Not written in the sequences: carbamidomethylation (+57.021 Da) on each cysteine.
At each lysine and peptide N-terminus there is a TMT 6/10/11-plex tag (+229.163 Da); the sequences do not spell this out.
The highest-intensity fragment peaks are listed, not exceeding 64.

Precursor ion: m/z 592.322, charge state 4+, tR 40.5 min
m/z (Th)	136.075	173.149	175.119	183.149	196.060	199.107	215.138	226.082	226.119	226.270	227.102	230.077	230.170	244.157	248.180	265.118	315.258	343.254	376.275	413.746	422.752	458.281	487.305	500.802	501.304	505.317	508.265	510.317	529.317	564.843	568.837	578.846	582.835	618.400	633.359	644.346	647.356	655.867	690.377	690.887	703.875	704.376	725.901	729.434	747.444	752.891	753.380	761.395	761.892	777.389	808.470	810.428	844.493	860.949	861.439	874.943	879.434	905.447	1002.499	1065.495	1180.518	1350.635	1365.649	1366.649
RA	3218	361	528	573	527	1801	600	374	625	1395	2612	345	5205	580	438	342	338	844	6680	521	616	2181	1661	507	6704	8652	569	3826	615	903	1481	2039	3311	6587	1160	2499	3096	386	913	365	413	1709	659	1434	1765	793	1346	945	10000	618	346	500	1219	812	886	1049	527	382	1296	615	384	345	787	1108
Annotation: immonium Y at 136.075, internal-PE-CO at 199.107, internal-PE at 227.102, internal-ND at 230.077, whole tag at 230.170, y2-H2O(2+) at 244.157, a1 at 315.258, b1 at 343.254, y1 at 376.275, y5-H2O(2+) at 413.746, y5(2+) at 422.752, b2 at 458.281, y2-H2O at 487.305, b5(2+) at 501.304, y2 at 505.317, b3 at 529.317, b6(2+) at 582.835, y3 at 618.400, b4 at 644.346, b7(2+) at 647.356, b8(2+) at 704.376, y4-H2O at 729.434, y4 at 747.444, b9-H2O(2+) at 752.891, b9-NH3(2+) at 753.380, b9(2+) at 761.892, y5 at 844.493, b11(2+) at 874.943
Shortlist: {"LDADKYENDPELEK": "firm"}
PTMs: only the fixed ones
Chemical formula: C96[13C]12H171N20[15N]3O35
Calculated mass: 2365.2622 Da
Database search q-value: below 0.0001
Species: Homo sapiens
Precursor neutral mass: 2365.259 Da
Residues whose order the peaks leave open: none

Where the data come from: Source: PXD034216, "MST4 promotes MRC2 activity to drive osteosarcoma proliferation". The biological source of the sample is Homo sapiens. Recorded for this sample: strain: SaOS-2; material: osteosarcoma cells; tmt mix: MST4 overexpression and empty vector control, three replicates each. For digestion, trypsin was used. Acquired on Orbitrap Fusion with HCD.